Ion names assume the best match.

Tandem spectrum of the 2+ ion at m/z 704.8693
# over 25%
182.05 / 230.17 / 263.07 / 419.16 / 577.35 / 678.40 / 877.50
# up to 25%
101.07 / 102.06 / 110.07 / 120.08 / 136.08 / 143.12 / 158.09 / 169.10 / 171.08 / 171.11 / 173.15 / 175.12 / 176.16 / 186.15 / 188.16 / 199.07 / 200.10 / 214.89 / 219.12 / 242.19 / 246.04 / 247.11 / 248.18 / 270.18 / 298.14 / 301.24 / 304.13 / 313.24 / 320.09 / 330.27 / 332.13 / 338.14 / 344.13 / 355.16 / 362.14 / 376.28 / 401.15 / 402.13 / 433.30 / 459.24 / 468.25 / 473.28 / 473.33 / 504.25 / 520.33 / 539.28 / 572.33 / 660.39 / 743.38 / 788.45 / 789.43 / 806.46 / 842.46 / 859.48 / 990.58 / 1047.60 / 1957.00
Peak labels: 376.28 [y1 +K[TMT6plex]], 433.30 [y2 +G], 520.33 [y3 +S], 577.35 [y4 +G], 678.40 [y5 +T], 806.46 [y6 +Q], 877.50 [y7 +A], 990.58 [y8 +I], 1047.60 [y9 +G], 263.07 [b2 +DM[Oxidation]], 362.14 [b3 +V], 419.16 [b4 +G], 660.39 [y5-H2O], 788.45 [y6-H2O], 789.43 [y6-NH3], 859.48 [y7-H2O], 199.07 [b2-CH4SO], 298.14 [b3-CH4SO], 344.13 [b3-H2O], 355.16 [b4-CH4SO], 401.15 [b4-H2O], 468.25 [b5-CH4SO], 539.28 [b6-CH4SO], 143.12 [internal GI-CO], 171.11 [internal GI], 200.10 [internal AQ], 219.12 [internal M[Oxidation]V-CO], 247.11 [internal M[Oxidation]V], 270.18 [internal VGI], 304.13 [internal M[Oxidation]VG], 101.07 [imm. Q], 230.17 [cleaved tag]
Interpretation: DM[Oxidation]VGIAQTGSGK[TMT6plex]
Chance of being right: 0.99
Calculated mass: 1407.7231 Da | Precursor error: +0.7 ppm | Share of listed intensity explained: 69% | Bond coverage: 10 of 11 | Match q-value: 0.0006 | Source protein: Probable ATP-dependent RNA helicase DDX17 (DDX17, Q92841) | Residues the ladder does not order: D1-M2

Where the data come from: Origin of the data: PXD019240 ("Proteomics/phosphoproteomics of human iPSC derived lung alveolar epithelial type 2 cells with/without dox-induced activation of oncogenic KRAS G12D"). Sample organism: Homo sapiens. The protein sample was treated with trypsin for digestion. Instrument: Q Exactive HF-X. These are deconvoluted peaks, so an ion of higher charge, the precursor included, can appear at its 1+ m/z.